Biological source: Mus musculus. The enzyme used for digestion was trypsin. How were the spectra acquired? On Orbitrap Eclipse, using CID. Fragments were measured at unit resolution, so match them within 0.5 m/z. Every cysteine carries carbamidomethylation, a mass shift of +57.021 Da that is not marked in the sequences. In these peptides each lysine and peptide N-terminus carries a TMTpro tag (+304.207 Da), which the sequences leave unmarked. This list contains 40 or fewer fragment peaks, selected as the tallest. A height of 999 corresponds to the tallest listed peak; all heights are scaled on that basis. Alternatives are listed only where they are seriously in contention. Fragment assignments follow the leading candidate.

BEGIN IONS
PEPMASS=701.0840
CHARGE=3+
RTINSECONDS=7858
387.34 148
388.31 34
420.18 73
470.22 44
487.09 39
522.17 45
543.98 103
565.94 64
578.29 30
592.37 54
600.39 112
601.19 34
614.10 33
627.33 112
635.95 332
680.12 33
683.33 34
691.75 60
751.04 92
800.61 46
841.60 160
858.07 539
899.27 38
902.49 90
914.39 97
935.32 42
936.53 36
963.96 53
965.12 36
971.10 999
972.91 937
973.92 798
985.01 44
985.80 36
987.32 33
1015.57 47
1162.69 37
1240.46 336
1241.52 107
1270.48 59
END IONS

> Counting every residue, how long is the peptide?
It has 13 residues.

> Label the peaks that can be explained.
387.34 y3 | 388.31 y3 M+1 | 420.18 b1 | 470.22 b3 2+ | 543.98 b4 2+ | 600.39 b5 2+ | 627.33 b6-NH3 2+ or b6-H2O 2+ | 635.95 b6 2+ | 751.04 b8 2+ | 800.61 b9 2+ | 841.60 y12 2+ | 858.07 b10 2+ | 902.49 y8 | 914.39 b11 2+ | 963.96 b12 2+ | 1015.57 y9 | 1162.69 y10

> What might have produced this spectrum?
#1 DKSFLAMVVDIVR: 99%

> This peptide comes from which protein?
Pyridoxal kinase (Pdxk, Q8K183), residues 87 to 99.

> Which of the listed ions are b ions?
b1, b3, b4, b5, b6, b8, b9, b10, b11 and b12.

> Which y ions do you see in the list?
y3, y8, y9, y10 and y12.

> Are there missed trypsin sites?
The missed-cleavage count is 1, with no cut after K2.